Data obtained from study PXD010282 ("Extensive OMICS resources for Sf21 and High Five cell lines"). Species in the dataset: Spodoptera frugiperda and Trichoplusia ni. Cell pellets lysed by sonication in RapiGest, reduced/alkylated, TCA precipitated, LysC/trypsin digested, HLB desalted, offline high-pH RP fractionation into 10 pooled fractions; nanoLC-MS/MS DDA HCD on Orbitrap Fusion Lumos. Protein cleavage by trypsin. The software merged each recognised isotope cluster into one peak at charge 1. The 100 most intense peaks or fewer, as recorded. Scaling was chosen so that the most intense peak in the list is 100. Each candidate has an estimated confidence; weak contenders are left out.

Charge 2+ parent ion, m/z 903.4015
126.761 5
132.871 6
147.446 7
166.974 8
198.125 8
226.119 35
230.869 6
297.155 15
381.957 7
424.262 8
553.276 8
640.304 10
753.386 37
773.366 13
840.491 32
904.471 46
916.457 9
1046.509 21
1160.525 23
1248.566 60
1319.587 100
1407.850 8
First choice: FDPQASDEYLSSQYR, strong
Modified residues: none | Calculated monoisotopic mass: 1804.7904 Da | Matched intensity: 22%
Annotation: y(4) = 553.276, y(5) +S = 640.304, y(6) +L = 753.386, y(7) +Y = 916.457, y(9) +DE = 1160.525, int(PQA) = 297.155